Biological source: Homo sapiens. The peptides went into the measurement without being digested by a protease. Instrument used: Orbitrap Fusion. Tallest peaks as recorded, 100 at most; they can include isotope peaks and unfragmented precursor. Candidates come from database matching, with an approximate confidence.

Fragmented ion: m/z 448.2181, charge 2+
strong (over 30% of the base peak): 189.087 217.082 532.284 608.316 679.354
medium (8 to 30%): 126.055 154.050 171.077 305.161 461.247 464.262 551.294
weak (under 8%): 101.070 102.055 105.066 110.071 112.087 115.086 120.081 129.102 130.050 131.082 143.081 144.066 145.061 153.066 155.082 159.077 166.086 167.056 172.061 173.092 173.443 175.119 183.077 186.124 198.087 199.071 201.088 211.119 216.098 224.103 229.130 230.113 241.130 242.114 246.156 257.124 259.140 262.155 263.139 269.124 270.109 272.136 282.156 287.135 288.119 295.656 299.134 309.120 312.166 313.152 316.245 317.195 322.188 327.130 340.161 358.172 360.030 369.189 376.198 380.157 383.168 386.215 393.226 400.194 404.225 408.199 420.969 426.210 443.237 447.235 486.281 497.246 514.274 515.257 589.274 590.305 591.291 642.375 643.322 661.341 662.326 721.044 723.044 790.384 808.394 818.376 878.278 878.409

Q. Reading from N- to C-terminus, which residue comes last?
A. Phenylalanine (F)

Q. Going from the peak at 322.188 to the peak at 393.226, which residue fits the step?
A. The separation is 71.038, consistent with alanine (A) at residue mass 71.037.

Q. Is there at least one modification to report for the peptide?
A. None.

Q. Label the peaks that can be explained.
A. 102.055 Imm-E, 112.087 Imm-R-NH3, 115.086 internal AA-CO, 120.081 Imm-F, 131.082 internal SA-CO, 143.081 internal AA, 145.061 internal GS, 159.077 internal SA, 166.086 y1, 173.092 internal EA-CO, 183.077 internal EA-H2O, 189.087 a2, 198.087 internal AGS-H2O, 199.071 b2-H2O, 201.088 internal EA, 216.098 internal AGS, 217.082 b2, 230.113 internal SAA, 270.109 b3-H2O, 287.135 internal AGSA, 288.119 b3, 295.656 y6-H2O 2+, 305.161 y2-NH3, 322.188 y2, 327.130 b4-H2O, 376.198 y3-NH3, 386.215 internal SAAR, 393.226 y3, 464.262 y4, 551.294 y5, 590.305 y6-H2O, 591.291 y6-NH3, 608.316 y6, 661.341 y7-H2O, 662.326 y7-NH3, 679.354 y7, 790.384 y8-H2O, 808.394 y8

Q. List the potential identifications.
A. SEAGSAARF
Certainty: 99%

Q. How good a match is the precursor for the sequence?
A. Theory gives m/z 448.2170; the error is then +2.3 ppm.

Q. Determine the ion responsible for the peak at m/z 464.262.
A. The signal at m/z 464.262 is annotated y4: the last 4 residues (AARF), charge 1+.